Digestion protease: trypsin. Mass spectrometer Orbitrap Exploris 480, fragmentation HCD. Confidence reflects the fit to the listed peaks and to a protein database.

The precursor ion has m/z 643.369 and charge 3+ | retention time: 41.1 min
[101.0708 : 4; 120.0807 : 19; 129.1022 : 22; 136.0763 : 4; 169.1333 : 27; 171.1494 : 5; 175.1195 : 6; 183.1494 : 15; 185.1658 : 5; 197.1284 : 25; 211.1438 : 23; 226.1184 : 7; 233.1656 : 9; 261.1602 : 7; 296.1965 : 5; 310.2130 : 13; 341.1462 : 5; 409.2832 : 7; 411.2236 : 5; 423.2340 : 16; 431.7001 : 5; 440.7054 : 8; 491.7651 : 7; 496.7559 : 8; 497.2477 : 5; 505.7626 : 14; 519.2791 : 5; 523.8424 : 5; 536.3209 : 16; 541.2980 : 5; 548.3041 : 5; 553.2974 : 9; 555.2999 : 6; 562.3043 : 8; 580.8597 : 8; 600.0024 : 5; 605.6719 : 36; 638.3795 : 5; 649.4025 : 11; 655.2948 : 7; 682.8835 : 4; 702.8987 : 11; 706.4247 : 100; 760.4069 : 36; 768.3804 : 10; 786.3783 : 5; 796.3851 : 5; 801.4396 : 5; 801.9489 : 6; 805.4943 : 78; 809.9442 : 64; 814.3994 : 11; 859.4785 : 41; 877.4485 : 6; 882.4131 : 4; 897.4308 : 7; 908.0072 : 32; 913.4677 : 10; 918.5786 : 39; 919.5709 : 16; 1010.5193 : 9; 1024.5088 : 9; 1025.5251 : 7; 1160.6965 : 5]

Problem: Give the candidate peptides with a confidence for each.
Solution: LPVVDEDNKLVGLITFR, 99%

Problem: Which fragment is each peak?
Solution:
imm F	120.0807
int PV-CO	169.1333
y1	175.1195
a2	183.1494
int PV	197.1284
b2	211.1438
int PVV	296.1965
b3	310.2130
b4	409.2832
int PVVD	411.2236
y3	423.2340
b9-H2O^2	496.7559
b9-NH3^2	497.2477
b9^2	505.7626
y9^2	523.8424
y4	536.3209
b10-H2O^2	553.2974
b10^2	562.3043
y10^2	580.8597
y16^3	605.6719
y11^2	638.3795
y5	649.4025
int PVVDED	655.2948
y12^2	702.8987
y6	706.4247
y13^2	760.4069
b7	768.3804
y14-NH3^2	801.4396
y7	805.4943
y14^2	809.9442
y15^2	859.4785
b8	882.4131
y16^2	908.0072
y8	918.5786
b9	1010.5193